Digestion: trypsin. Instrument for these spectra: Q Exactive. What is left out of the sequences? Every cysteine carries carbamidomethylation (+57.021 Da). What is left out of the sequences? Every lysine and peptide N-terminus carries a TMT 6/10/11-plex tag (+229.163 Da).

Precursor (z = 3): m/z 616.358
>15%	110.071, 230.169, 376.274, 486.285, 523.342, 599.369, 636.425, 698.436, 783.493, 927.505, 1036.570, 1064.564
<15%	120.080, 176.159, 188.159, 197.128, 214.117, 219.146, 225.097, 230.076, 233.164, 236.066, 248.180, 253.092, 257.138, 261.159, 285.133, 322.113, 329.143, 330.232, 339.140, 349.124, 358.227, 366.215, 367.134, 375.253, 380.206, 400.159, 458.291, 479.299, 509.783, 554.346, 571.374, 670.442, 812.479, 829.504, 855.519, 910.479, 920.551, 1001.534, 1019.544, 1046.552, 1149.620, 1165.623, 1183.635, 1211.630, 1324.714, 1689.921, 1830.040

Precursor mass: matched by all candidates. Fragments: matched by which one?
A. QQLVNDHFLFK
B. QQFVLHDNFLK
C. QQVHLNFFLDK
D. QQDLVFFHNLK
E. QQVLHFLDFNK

The answer is A.

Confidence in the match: very strong, 99%
Fragment matches: Imm-H at 110.07 | Imm-F at 120.08 | internal VN at 214.12 | internal DH-CO at 225.10 | internal ND at 230.08 | cleaved tag at 230.17 | internal FL-CO at 233.16 | internal DH at 253.09 | internal HF-CO at 257.14 | internal FL at 261.16 | internal HF at 285.13 | internal VND at 329.14 | a1 at 330.23 | b1 at 358.23 | internal NDH at 367.13 | y1 at 376.27 | internal DHF at 400.16 | a2 at 458.29 | b2 at 486.29 | y6-NH3^2+ at 509.78 | y2 at 523.34 | a3 at 571.37 | b3 at 599.37 | y3 at 636.43 | a4 at 670.44 | b4 at 698.44 | y4 at 783.49 | b5 at 812.48 | b6-NH3 at 910.48 | y5 at 920.55 | b6 at 927.51 | a7 at 1036.57 | b7-H2O at 1046.55 | b7 at 1064.56 | y7 at 1149.62 | a8 at 1183.64 | b8 at 1211.63 | b9 at 1324.71